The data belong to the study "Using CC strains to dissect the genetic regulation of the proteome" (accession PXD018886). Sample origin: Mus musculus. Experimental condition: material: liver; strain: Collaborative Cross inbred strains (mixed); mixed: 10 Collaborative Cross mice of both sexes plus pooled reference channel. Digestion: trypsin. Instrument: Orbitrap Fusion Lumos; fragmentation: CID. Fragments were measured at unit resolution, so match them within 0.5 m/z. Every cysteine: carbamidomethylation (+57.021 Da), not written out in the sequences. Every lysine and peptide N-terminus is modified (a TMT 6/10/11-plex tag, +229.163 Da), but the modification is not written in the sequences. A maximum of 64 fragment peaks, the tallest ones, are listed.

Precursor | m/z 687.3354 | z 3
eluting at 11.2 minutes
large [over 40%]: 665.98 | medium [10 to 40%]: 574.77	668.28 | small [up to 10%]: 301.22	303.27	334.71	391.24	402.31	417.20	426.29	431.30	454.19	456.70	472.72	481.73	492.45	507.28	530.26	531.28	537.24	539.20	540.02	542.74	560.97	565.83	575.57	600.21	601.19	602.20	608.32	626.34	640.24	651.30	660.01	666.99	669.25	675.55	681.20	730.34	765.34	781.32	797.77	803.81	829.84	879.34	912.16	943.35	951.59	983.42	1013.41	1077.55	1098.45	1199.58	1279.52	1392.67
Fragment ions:
- 301.22: b3++
- 334.71: y5++
- 402.31: y3
- 431.30: b5++
- 454.19: b2
- 492.45: y8++
- 531.28: y4
- 539.20: b7++
- 574.77: b8++
- 601.19: b3
- 602.20: b3 isotope
- 640.24: b9++
- 668.28: y5
- 669.25: y5 isotope
- 730.34: y12++
- 765.34: b11++
- 781.32: y6
- 829.84: b12++
- 943.35: b14++
- 983.42: y8
- 1077.55: b7
- 1098.45: y9
- 1199.58: y10
- 1279.52: b9
Call: SHM(ox)PYTDAMIHEVQR
How sure: 0.99
Modifications: oxidation on M3
Formula: C85[13C]4H139N24[15N]O27S2
Cleavages seen: 11 of 14
Stretches of unproven order: S1-H2, P4-Y5, V13-Q14